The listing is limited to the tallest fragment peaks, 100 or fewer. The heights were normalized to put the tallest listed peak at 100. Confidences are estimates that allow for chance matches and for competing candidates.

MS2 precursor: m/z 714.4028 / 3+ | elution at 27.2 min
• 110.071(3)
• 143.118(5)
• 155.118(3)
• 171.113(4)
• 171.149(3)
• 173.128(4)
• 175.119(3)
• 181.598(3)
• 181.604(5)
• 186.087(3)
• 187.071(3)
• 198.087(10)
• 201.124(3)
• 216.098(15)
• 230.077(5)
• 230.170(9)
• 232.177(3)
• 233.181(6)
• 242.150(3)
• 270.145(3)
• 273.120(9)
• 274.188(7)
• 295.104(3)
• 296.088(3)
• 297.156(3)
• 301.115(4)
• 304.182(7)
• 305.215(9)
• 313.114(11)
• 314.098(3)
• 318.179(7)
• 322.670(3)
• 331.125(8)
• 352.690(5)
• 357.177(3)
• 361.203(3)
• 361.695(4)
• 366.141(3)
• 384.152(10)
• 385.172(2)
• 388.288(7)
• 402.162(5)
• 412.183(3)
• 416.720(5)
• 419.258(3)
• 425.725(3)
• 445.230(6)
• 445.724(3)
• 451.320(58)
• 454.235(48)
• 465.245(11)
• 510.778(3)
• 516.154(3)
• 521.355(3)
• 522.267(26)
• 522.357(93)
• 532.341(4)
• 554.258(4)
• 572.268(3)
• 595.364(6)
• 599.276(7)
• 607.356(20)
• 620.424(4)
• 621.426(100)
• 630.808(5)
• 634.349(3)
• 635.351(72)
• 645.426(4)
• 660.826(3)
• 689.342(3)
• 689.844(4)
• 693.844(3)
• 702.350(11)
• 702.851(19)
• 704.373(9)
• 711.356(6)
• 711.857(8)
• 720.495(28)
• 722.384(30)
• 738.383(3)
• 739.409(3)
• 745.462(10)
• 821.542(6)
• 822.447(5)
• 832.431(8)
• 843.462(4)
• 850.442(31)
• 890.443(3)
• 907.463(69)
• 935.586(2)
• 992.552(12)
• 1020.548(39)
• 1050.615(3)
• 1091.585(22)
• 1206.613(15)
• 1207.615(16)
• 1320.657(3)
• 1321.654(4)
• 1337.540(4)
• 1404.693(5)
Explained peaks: 451.32 = y1 +K(+304.21), 522.36 = y2 +A, 621.43 = y3 +V, 720.50 = y4 +V, 821.54 = y5 +T, 935.59 = y6 +N, 1050.62 = y7 +D, 465.25 = b1 +(+304.21)-C(+57.02), 522.27 = b2 +G, 635.35 = b3 +I, 722.38 = b4 +S, 850.44 = b5 +Q, 907.46 = b6 +G, 1020.55 = b7 +L, 1091.59 = b8 +A, 1206.61 = b9 +D, 1320.66 = b10 +N, 704.37 = b4-H2O, 832.43 = b5-H2O, 890.44 = b6-NH3, 607.36 = a3, 822.45 = a5, 992.55 = a7, 143.12 = int GI-CO, 171.11 = int GI, 173.13 = int IS-CO, 186.09 = int QG, 187.07 = int AD, 198.09 = int SQ-H2O, 201.12 = int IS, 216.10 = int SQ, 230.08 = int DN, 242.15 = int GLA, 273.12 = int SQG, 301.12 = int ADN, 313.11 = int DNT-H2O, 331.13 = int DNT, 357.18 = int GLAD, 402.16 = int ADNT, 305.22 = whole tag, 1207.62 = b9+i, 1321.65 = b10+i
Sequences that fit: {"(+304.21)-C(+57.02)GISQGLADNTVVAK(+304.21)": "99%"}
Molecular formula: C79[13C]14H159N21[15N]4O29S
Mass error: +2.7 ppm
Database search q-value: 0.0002
Protein match: Threonine--tRNA ligase 1, cytoplasmic (Tars1, Q9D0R2)
Location: 106-120
Species: Mus musculus
Observed mass: 2140.187 Da
Specificity: one end was not made by the enzyme
Residues the ladder does not order: none

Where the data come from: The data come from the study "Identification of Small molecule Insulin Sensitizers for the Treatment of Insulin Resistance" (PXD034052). The sample was obtained from Mus musculus. Sample conditions: multiplex: pooled TMTpro-16plex channels of mixed experimental conditions. The protease here was trypsin. Spectra from Orbitrap Eclipse, fragmentation method HCD.